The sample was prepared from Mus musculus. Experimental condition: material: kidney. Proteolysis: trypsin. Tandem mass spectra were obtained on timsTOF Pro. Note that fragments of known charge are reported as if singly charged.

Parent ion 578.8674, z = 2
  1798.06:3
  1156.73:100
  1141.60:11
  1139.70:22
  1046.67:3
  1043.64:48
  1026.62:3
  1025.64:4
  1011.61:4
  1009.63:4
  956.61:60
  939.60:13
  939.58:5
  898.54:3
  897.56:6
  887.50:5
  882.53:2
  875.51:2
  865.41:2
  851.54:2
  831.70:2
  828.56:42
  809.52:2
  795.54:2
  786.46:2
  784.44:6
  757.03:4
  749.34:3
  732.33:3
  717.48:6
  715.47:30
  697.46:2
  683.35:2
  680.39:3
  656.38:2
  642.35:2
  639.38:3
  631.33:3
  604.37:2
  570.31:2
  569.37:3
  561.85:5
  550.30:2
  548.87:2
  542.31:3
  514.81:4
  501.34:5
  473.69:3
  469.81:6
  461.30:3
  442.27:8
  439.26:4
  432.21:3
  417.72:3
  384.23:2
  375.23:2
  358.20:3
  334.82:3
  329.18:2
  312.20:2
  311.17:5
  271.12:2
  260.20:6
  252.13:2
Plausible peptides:
* LSQLK[hydroxyisobutyryl]QLLK	0.90
Formula: C53H97N13O15
Calculated mass: 1155.7227 Da
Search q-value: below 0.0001
Protein match: Coiled-coil domain-containing protein 124 (Ccdc124, Q9D8X2)
Neutral mass: 1155.720 Da
Order taken from the database: L8-K9
Explained peaks:
* 260.20 = y2
* 311.17 = b3-H2O
* 329.18 = b3
* 442.27 = b4
* 501.34 = y4
* 639.38 = b5-NH3
* 715.47 = y5
* 784.44 = b6
* 828.56 = y6
* 939.58 = y7-NH3
* 956.61 = y7
* 1025.64 = y8-H2O
* 1026.62 = y8-NH3
* 1043.64 = y8
* 1156.73 = precursor